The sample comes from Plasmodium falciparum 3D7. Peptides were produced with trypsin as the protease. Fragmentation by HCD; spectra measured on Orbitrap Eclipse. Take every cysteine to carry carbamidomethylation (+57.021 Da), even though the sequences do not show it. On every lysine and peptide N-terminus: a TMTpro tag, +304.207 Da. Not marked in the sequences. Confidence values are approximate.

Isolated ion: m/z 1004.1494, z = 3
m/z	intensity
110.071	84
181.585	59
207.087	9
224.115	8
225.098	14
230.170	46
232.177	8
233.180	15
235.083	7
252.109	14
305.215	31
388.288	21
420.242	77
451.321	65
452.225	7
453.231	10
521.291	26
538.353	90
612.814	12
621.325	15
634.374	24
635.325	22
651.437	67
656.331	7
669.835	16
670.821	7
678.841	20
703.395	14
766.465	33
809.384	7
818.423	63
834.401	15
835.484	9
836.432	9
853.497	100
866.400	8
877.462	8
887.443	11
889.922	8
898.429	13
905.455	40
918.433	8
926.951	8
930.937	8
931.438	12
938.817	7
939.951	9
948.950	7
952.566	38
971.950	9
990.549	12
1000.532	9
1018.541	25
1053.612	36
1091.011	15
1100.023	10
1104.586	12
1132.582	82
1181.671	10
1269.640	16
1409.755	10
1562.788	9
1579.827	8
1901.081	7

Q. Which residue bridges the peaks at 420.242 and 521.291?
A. A difference of 101.049 is observed; it matches threonine (T), residue mass 101.048.

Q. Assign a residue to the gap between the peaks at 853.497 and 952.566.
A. The distance between the peaks is 99.069, which fits the residue mass of valine (V), 99.068.

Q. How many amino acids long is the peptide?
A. The peptide is 21 residues long.

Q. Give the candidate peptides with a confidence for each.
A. DTLSDS[Phospho]LNHSM[Oxidation]NNQTVSDISK [90%] or DTLS[Phospho]DSLNHSM[Oxidation]NNQTVSDISK [10%]
The fragments leave the site open.

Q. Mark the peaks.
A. y1 = 451.321, y2 = 538.353, y3 = 651.437, y4 = 766.465, y5 = 853.497, y6 = 952.566, y7 = 1053.612, y8 = 1181.671, y10 = 1409.755, b1 = 420.242, b2 = 521.291, b3 = 634.374, b5 = 836.432, y5-18 = 835.484, y12-64 = 1579.827, b4-18 = 703.395, b5-18 = 818.423, b6-98 = 905.455, b7-98 = 1018.541, b8-98 = 1132.582, b9-98 = 1269.640, b9-98(2+) = 635.325, b10-98(2+) = 678.841, b12-98(2+) = 809.384, b13-98(2+) = 866.400, int HS-18 = 207.087, int NH-28 = 224.115, int HS = 225.098, int NH = 252.109, int LNHS = 452.225, imm H = 110.071, whole tag = 305.215